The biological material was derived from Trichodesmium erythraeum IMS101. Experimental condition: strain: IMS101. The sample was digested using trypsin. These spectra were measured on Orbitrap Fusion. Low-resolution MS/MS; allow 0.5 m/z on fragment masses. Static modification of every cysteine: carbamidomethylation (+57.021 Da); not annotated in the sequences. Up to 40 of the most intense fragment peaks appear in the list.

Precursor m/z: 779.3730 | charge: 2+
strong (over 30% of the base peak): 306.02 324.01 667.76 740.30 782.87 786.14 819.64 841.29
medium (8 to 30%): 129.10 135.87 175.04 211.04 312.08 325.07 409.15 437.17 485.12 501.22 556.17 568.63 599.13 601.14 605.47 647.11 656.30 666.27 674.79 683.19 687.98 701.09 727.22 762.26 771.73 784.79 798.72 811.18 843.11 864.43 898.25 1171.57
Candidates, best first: {"GEHLQEFLM[+15.9949]YFK": 0.90}
Modified residues: oxidation on M9 | Chemical formula: C73H104N16O20S | Theoretical neutral mass: 1556.7334 Da | Taxon: Trichodesmium erythraeum | Order not fixed by the main ion series: G1-H3, Q5-E6, L8-K12
Marked peaks:
  324.01 b3
  306.02 b3-H2O
  841.29 b7
  437.17 b4
  409.15 a4
  864.43 y6
  129.10 y1-H2O
  135.87 imm Y
  666.27 a6